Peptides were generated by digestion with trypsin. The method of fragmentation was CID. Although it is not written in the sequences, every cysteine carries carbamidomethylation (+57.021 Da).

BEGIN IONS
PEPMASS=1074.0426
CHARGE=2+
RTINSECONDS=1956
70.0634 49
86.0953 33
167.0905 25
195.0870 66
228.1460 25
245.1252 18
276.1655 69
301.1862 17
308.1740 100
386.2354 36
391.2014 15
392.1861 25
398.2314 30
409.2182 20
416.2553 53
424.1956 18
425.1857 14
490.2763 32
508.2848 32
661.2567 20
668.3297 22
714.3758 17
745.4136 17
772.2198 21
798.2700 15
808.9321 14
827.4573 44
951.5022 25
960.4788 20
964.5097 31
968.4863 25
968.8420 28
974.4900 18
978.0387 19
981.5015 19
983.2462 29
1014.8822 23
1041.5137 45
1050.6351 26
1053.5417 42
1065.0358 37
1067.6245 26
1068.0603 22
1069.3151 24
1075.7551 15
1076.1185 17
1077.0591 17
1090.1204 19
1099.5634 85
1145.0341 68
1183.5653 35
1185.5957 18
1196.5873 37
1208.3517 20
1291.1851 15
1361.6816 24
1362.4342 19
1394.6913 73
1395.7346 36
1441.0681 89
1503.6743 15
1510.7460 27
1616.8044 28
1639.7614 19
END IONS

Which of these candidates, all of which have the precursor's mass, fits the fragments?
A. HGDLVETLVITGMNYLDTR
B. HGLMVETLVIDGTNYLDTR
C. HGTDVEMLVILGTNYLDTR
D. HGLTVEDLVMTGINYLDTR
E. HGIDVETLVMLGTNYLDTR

Answer: D, HGLTVEDLVMTGINYLDTR. Matches (b and y ions) = 6 for A, 4 for B, 3 for C, 12 for D and 7 for E.

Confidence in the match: confident
Ion assignments: L/I immonium (86.0953), a2 (167.0905), b2 (195.0870), y2 (276.1655), b3 (308.1740), y3 (391.2014), b4 (409.2182), b5-H2O (490.2763), b5 (508.2848), y8 (951.5022), b9 (964.5097), y17-NH3²⁺ (968.4863), precursor-H2O²⁺ (1065.0358), y10 (1183.5653), b11 (1196.5873), y12 (1395.7346), y13 (1510.7460)